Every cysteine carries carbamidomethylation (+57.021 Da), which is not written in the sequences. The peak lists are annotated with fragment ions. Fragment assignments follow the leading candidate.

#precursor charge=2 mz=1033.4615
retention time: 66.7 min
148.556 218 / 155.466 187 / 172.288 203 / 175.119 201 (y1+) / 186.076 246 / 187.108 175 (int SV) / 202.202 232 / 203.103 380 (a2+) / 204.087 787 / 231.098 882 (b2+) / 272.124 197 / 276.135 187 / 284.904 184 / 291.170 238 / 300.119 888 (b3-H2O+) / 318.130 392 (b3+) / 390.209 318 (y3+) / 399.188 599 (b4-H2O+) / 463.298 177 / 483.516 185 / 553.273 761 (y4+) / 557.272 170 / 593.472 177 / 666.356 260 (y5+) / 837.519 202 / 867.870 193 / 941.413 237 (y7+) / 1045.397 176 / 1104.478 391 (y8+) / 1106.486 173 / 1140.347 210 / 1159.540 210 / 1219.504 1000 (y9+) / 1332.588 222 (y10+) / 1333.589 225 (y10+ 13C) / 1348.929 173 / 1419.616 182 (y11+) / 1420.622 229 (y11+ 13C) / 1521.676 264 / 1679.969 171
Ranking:
1) TESVETSIDYCDIYSQR (fairly high, 90%)
Molecular formula: C86H132N22O35S; Mass error: +6.7 ppm; Neutral mass: 2064.908 Da

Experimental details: The protease used was trypsin. The instrument in this experiment was Q Exactive.